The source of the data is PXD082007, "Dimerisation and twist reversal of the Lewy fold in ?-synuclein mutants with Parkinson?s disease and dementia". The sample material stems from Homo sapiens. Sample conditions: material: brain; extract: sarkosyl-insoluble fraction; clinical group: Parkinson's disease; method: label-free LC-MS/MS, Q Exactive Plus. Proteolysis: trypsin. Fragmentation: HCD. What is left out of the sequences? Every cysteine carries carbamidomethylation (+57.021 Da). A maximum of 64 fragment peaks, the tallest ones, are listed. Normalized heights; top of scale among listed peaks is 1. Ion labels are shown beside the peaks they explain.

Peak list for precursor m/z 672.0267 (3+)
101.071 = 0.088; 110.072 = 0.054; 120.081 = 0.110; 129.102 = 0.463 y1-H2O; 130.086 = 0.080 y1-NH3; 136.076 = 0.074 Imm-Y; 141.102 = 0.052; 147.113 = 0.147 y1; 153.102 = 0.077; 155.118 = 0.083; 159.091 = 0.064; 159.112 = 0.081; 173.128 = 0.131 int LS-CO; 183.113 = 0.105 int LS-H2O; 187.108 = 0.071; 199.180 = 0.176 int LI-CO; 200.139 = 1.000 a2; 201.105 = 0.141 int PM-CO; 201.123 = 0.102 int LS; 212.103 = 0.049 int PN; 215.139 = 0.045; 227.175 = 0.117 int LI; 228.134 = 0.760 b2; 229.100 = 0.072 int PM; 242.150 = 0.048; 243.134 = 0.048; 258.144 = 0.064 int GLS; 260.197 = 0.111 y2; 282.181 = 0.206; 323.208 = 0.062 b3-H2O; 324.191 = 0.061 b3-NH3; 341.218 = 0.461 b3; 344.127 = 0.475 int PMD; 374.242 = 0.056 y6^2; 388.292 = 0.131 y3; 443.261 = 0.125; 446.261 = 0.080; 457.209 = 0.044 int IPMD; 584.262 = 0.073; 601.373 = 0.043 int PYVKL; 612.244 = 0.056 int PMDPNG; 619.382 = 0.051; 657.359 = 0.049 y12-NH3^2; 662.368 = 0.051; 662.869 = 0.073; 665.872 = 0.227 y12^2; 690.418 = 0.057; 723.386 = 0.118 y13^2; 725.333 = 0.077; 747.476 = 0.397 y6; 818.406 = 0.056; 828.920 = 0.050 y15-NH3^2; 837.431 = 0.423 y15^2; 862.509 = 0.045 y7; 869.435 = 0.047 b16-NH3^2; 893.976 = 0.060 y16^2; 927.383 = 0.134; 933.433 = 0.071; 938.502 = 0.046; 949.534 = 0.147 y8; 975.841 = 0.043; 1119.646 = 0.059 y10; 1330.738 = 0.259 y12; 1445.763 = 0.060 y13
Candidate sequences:
- NLIPMDPNGLSDPYVKLK (confident)
Mods: none
Molecular formula: C91H148N22O27S
Calculated monoisotopic mass: 2013.0605 Da
Precursor mass error: -1.1 ppm
Share of listed intensity explained: 78%
Bonds covered: 11 of 17
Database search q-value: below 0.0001
Measured neutral mass: 2013.058 Da
Residues whose order the peaks leave open: N1-L2, P4-M5, P7-N8, G9-L10, P13-V15